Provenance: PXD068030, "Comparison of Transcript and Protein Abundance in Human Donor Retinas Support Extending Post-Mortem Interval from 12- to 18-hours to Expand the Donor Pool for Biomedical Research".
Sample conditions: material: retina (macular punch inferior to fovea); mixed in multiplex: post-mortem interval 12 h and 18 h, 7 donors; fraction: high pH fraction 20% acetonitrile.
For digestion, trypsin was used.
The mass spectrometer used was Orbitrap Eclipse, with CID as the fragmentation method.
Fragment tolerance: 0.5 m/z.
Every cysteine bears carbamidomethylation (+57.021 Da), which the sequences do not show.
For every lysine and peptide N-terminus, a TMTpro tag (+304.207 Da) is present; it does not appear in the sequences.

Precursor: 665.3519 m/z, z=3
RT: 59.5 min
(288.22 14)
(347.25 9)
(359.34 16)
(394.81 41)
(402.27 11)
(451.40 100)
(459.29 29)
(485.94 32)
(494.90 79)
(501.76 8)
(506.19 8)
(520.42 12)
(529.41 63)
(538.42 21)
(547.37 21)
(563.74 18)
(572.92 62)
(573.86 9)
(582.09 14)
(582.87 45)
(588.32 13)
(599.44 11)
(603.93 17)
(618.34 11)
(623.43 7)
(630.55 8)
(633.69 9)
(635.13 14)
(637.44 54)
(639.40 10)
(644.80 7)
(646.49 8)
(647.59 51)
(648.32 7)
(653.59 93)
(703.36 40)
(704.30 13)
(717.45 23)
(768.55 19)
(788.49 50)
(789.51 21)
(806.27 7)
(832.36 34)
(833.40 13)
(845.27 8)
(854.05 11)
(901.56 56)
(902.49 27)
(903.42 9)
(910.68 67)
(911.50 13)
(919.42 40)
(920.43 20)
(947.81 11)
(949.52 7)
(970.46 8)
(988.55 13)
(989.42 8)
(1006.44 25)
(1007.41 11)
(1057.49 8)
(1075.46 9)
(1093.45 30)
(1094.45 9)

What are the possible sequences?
{"AELVAISSSEDEGNLR": "99%"}

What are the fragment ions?
288.22 (y2), 402.27 (y3), 451.40 (b6++ or y8-H2O++), 459.29 (y4), 494.90 (y9-H2O++ or b7++), 529.41 (b8-H2O++), 538.42 (b8++ or y10-H2O++), 547.37 (y10++), 572.92 (b9-H2O++), 582.09 (b9++), 588.32 (y5), 603.93 (y11++), 618.34 (b3), 630.55 (y12-H2O++), 637.44 (b10-H2O++), 639.40 (y12++), 646.49 (b10++), 703.36 (y6), 704.30 (y6 isotope), 717.45 (b4), 768.55 (b12++), 788.49 (b5), 789.51 (b5 isotope), 832.36 (y7), 833.40 (y7 isotope), 854.05 (b14++), 901.56 (b6), 902.49 (b6 isotope), 910.68 (b15++), 919.42 (y8), 920.43 (y8 isotope), 970.46 (b7-H2O), 988.55 (b7), 989.42 (b7 isotope), 1006.44 (y9), 1007.41 (y9 isotope), 1093.45 (y10), 1094.45 (y10 isotope)

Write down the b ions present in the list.
b3, b4, b5, b6, b7, b9, b10, b12, b14 and b15.

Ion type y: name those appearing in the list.
y2, y3, y4, y5, y6, y7, y8, y9, y10, y11 and y12.

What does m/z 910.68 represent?
m/z 910.68 represents b15++, namely the first 15 residues (AELVAISSSEDEGNL), charge 2+.